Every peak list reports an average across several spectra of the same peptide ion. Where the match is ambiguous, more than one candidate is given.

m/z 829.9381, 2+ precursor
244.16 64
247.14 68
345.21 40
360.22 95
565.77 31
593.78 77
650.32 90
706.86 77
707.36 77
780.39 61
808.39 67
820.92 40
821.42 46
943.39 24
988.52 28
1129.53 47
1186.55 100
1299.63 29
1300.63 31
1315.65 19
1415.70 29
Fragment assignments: y2 = 244.16; b2 = 247.14; y3 = 345.21; b3 = 360.22; y10^2 = 593.78; y11^2 = 650.32; y12^2 = 706.86; y12^2 13C = 707.36; y13^2 = 780.39; y6 = 808.39; parent-H2O^2 = 820.92; parent-NH3^2 = 821.42; b9 = 988.52; y9 = 1129.53; y10 = 1186.55; y11 = 1299.63; y11 13C = 1300.63; b12 = 1415.70
Proposed peptide: VFLLGPSHHYYTPK, 99%
Modifications: none
Monoisotopic mass: 1657.8617 Da
Bonds covered: 9 of 13
Residues the ladder does not order: P6-H8, P13-K14

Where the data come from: The sample comes from Zea mays. How were the ions fragmented? By CID.